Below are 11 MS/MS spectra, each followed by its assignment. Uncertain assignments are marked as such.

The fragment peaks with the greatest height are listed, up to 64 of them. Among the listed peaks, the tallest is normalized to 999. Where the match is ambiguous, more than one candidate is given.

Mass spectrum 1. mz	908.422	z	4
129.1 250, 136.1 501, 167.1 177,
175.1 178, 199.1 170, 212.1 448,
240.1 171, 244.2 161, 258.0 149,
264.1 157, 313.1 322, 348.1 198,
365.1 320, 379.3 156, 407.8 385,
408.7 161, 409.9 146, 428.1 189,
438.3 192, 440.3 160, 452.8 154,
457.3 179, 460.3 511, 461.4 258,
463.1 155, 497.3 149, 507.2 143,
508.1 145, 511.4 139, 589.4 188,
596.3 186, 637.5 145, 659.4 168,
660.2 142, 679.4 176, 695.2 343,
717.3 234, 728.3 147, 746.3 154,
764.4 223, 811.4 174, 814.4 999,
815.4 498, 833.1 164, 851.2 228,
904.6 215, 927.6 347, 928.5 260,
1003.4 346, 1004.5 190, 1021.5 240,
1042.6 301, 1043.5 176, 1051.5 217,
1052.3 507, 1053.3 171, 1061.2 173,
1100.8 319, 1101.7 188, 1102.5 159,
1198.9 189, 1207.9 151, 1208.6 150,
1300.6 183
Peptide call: EKS(ph)PPDQSAVPNTPPST(ph)PVKLEEDLPQEPTSR
Estimated confidence: 55%
Also possible: EKSPPDQS(ph)AVPNTPPST(ph)PVKLEEDLPQEPTSR (confidence 15%); EKS(ph)PPDQSAVPNTPPS(ph)TPVKLEEDLPQEPTSR (confidence 10%)
Positional isomers that this scan does not fully resolve.
Species: Mus musculus
Annotation (top candidate):
175.1	y_1
460.3	y_4
589.4	y_5
717.3	y_6
814.4	y_7
407.8	y_7++
927.6	y_8
1042.6	y_9
1300.6	y_11
1052.3	y_18++
1100.8	y_19++
258.0	b_2
244.2	y_2-H2O
240.1	b_2-H2O
1021.5	b_10-H3PO4
764.4	b_7-H3PO4 or b_15-H3PO4++
1207.9	y_22-H3PO4++ or y_21++
815.4	y_7 isotope
928.5	y_8 isotope
1043.5	y_9 isotope

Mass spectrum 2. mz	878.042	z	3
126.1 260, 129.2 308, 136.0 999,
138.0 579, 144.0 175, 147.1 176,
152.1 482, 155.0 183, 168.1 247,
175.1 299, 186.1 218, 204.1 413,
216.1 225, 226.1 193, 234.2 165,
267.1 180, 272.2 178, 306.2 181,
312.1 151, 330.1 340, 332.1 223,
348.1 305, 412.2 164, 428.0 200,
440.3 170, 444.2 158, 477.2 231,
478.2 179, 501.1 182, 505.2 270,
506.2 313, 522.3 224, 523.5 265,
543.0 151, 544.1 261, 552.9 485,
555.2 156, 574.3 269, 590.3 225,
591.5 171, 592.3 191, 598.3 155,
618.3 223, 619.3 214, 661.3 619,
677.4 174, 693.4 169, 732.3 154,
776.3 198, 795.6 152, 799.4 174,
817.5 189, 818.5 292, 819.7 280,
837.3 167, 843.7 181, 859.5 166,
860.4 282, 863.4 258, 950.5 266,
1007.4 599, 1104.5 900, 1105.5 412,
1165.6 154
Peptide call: SKEPSS(ph)PGTDDVFTPGSSDSPSSQR
Estimated confidence: 55%
Also possible: SKEPS(ph)SPGTDDVFTPGSSDSPSSQR (confidence 30%); S(ph)KEPSSPGTDDVFTPGSSDSPSSQR (confidence 10%)
Positional isomers that this scan does not fully resolve.
Species: Mus musculus
Annotation (top candidate):
175.1	y_1
152.1	y_2++
477.2	y_4
574.3	y_5
661.3	y_6
863.4	y_8
950.5	y_9
1007.4	y_10
1104.5	y_11
552.9	y_11++
216.1	b_2
1165.6	b_23++
598.3	b_6-H3PO4
348.1	b_7-H3PO4++
776.3	y_7 or b_7-NH3
1105.5	y_11 isotope

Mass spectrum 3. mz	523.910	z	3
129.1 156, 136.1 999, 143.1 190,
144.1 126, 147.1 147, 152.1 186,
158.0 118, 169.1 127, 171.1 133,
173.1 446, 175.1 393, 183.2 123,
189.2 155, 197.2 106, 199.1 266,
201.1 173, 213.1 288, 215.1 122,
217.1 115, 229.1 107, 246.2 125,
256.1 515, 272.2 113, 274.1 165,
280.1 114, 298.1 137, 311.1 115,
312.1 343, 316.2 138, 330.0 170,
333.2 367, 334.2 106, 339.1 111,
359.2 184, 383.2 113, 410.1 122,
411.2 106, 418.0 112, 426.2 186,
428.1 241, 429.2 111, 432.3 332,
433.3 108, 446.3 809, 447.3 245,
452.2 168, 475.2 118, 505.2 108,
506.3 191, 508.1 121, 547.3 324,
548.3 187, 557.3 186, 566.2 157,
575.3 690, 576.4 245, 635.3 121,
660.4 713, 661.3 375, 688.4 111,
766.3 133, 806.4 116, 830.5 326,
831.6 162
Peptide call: SLSS(ph)PTDNLELSAR
Estimated confidence: 65%
Also possible: SLS(ph)SPTDNLELSAR (confidence 15%); SLSSPT(ph)DNLELSAR (confidence 15%)
Positional isomers that this scan does not fully resolve.
Species: Mus musculus
Annotation (top candidate):
175.1	y_1
246.2	y_2
333.2	y_3
446.3	y_4
575.3	y_5
688.4	y_6
201.1	b_2
229.1	y_2-NH3
316.2	y_3-NH3
557.3	y_5-H2O
183.2	b_2-H2O
635.3	b_6-H2O
173.1	a_2
447.3	y_4 isotope
576.4	y_5 isotope

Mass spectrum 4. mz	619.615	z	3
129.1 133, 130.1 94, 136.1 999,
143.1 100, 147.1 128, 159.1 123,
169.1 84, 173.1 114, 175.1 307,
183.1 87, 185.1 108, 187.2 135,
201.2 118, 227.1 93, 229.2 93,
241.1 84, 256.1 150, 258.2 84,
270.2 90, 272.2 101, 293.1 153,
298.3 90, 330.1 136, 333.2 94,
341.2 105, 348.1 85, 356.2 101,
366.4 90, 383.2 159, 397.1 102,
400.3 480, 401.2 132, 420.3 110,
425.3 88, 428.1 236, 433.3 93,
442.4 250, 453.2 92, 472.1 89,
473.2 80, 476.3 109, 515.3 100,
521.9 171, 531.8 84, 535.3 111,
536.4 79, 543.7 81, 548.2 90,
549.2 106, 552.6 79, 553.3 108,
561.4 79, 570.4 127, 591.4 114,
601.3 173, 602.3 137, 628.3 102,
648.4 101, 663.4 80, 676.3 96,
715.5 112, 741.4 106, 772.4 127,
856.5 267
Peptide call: SS(ph)LAETLDSTGSLDPQR
Estimated confidence: 25%
Also possible: S(ph)SLAETLDSTGSLDPQR (confidence 25%); SSLAETLDST(ph)GSLDPQR (confidence 20%); SSLAETLDS(ph)TGSLDPQR (confidence 15%)
Positional isomers that this scan does not fully resolve.
Species: Mus musculus
Annotation (top candidate):
175.1	y_1
400.3	y_3
515.3	y_4
628.3	y_5
715.5	y_6
772.4	y_7
270.2	b_3-H3PO4
341.2	b_4-H3PO4
227.1	a_2
401.2	y_3 isotope

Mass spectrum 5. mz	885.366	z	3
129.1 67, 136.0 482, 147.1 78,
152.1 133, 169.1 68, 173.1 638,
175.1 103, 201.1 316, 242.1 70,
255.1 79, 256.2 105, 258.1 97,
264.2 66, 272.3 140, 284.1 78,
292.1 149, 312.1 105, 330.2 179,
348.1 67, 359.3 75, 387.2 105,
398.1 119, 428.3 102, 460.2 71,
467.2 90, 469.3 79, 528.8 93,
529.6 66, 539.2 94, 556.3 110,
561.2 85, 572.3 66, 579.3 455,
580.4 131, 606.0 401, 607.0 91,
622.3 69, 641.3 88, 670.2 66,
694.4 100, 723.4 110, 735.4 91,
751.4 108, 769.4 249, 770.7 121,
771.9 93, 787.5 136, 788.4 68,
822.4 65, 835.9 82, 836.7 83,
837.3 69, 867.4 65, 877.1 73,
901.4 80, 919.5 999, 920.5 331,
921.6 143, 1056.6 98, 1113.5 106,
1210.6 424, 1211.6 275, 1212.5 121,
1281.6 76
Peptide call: TVMS(ph)GENADEASTAPGHPQDGSYPR
Estimated confidence: 90%
Also possible: nothing close
Bonds covered: 13 of 24
Species: Mus musculus
Residues the ladder does not order: T1-V2, M3-G5, E6-A11, S12-T13, G21-Y23
Annotation:
175.1	y_1
272.3	y_2
579.3	y_5
694.4	y_6
822.4	y_7
919.5	y_8
460.2	y_8++
1056.6	y_9
528.8	y_9++
1113.5	y_10
1210.6	y_11
606.0	y_11++
1281.6	y_12
641.3	y_12++
735.4	y_14++
201.1	b_2
556.3	b_5
901.4	y_8-H2O
173.1	a_2
136.0	Imm-Y
580.4	y_5 isotope
920.5	y_8 isotope
1211.6	y_11 isotope

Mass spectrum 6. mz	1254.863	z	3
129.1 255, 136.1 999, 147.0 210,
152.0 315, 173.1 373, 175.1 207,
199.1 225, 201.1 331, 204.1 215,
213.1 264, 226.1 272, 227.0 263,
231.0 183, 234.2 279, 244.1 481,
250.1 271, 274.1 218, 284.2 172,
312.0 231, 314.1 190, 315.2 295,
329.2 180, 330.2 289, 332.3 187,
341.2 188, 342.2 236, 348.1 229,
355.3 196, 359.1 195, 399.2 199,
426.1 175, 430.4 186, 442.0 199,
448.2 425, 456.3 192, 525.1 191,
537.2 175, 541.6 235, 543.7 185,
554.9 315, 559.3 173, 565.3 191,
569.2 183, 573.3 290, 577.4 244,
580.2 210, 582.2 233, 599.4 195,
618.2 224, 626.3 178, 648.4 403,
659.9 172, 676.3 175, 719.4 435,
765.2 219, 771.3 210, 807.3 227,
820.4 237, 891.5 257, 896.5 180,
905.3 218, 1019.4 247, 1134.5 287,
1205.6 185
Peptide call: not identified

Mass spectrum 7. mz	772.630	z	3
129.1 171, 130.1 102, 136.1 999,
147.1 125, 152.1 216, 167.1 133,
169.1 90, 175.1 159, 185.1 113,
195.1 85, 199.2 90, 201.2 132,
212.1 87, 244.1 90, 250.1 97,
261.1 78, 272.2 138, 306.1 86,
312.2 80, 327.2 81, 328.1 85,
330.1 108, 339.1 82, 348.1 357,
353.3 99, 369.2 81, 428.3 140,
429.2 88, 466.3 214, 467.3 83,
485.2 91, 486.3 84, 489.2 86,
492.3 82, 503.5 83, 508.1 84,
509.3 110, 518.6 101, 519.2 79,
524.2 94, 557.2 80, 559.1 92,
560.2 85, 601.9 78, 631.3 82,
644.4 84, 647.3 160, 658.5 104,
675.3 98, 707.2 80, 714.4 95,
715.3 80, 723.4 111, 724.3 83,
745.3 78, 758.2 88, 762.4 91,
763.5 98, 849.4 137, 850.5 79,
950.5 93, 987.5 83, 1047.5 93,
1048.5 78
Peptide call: not identified

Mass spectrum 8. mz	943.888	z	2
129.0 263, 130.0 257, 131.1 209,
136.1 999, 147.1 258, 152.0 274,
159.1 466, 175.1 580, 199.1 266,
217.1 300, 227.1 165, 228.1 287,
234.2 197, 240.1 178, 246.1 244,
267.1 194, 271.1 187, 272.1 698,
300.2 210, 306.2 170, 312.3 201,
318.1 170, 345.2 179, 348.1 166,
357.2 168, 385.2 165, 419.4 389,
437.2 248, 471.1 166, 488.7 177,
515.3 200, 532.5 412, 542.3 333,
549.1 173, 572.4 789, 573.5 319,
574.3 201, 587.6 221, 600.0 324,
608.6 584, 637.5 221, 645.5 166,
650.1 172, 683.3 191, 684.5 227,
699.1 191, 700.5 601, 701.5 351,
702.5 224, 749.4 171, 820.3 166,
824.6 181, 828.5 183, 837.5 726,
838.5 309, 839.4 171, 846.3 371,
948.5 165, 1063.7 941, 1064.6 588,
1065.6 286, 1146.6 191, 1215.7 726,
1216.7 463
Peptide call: SASETS(ph)T(ph)PEHQGGGLLR
Estimated confidence: 75%
Also possible: SASET(ph)ST(ph)PEHQGGGLLR (confidence 15%)
Positional isomers that this scan does not fully resolve.
Species: Mus musculus
Annotation (top candidate):
175.1	y_1
515.3	y_5
572.4	y_6
700.5	y_7
837.5	y_8
419.4	y_8++
1063.7	y_10
532.5	y_10++
159.1	b_2
246.1	b_3
271.1	y_2-NH3
948.5	y_9-H2O
1146.6	y_11-H3PO4
228.1	b_3-H2O
357.2	b_4-H2O
573.5	y_6 isotope
701.5	y_7 isotope
838.5	y_8 isotope
1064.6	y_10 isotope

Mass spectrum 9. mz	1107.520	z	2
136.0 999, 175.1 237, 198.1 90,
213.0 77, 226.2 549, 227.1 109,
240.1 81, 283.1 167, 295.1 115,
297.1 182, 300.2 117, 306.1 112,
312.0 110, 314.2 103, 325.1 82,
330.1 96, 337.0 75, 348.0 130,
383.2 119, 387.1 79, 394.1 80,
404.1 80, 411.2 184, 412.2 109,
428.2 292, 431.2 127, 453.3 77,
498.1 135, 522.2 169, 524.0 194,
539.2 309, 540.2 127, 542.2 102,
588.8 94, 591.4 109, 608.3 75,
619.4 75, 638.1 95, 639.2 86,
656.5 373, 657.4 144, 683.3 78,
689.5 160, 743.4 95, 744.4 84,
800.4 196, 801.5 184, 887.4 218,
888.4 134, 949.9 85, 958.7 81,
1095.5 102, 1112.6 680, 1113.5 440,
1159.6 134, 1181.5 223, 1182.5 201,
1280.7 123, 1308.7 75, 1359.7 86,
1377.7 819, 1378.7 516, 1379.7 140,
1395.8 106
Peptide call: LSPQGQQPVS(ph)PQSGSPQQQR
Estimated confidence: 90%
Also possible: LS(ph)PQGQQPVSPQSGSPQQQR (confidence 10%)
Positional isomers that this scan does not fully resolve.
Bonds covered: 8 of 19
Species: Mus musculus
Residues the ladder does not order: L1-P8, V9-S10, P11-Q12, P16-Q17
Annotation (top candidate):
175.1	y_1
431.2	y_3
656.5	y_5
743.4	y_6
800.4	y_7
887.4	y_8
1112.6	y_10
1378.7	y_12
591.4	y_11-H3PO4++
1280.7	y_12-H3PO4
1377.7	y_13-H3PO4
689.5	y_13-H3PO4++
1181.5	b_11-H2O or y_11-H3PO4
657.4	y_5 isotope
888.4	y_8 isotope
1113.5	y_10 isotope
1379.7	y_12 isotope

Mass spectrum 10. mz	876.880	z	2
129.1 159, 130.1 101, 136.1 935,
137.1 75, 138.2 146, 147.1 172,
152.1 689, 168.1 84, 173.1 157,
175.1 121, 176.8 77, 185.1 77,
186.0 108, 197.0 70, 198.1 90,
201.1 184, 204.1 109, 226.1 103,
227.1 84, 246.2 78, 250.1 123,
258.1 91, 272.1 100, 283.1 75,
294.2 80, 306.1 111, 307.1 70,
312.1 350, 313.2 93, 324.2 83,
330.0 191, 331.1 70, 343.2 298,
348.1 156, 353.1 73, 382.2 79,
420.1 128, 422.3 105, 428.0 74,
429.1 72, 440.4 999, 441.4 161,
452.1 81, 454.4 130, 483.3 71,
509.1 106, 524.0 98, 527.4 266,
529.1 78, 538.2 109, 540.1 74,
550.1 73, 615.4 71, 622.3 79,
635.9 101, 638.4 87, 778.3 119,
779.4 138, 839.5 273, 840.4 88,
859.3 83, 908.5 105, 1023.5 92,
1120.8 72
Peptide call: AELGM(ox)NDS(ph)PSQSPPVK
Estimated confidence: 99%
Also possible: nothing close
Bonds covered: 6 of 15
Species: Mus musculus
Residues the ladder does not order: A1-E2, L3-S8, P9-Q11
Annotation:
147.1	y_1
246.2	y_2
440.4	y_4
527.4	y_5
839.5	y_8
201.1	b_2
129.1	y_1-H2O
422.3	y_4-H2O
638.4	y_6-NH3
908.5	y_9-H3PO4
1023.5	y_10-H3PO4
353.1	b_4-H2O
615.4	b_6-NH3
173.1	a_2
343.2	y_3 or a_4
441.4	y_4 isotope
840.4	y_8 isotope

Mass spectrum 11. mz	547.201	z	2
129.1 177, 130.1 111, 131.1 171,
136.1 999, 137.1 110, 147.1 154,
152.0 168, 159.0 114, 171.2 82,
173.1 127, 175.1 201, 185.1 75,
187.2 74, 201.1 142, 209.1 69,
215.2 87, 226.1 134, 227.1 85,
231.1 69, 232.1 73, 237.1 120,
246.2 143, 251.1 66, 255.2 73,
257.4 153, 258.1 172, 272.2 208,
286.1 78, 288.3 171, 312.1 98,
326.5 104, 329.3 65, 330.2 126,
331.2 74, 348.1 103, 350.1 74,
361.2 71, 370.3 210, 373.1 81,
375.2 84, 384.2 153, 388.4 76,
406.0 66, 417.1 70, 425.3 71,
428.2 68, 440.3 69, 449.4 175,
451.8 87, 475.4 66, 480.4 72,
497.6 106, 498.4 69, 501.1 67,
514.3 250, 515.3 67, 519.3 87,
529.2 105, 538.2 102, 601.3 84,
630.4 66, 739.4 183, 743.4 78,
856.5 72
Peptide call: SAS(ph)S(ph)SPEIR
Estimated confidence: 30%
Also possible: S(ph)AS(ph)SSPEIR (confidence 25%); SASS(ph)S(ph)PEIR (confidence 20%); S(ph)ASS(ph)SPEIR (confidence 10%)
Positional isomers that this scan does not fully resolve.
Species: Mus musculus
Annotation (top candidate):
175.1	y_1
288.3	y_2
417.1	y_3
514.3	y_4
601.3	y_5
159.0	b_2
131.1	a_2
538.2	prec-H2O++
515.3	y_4 isotope

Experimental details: Sample origin: Mus musculus. The data come from Orbitrap Fusion Lumos. Fragment tolerance: 0.5 m/z.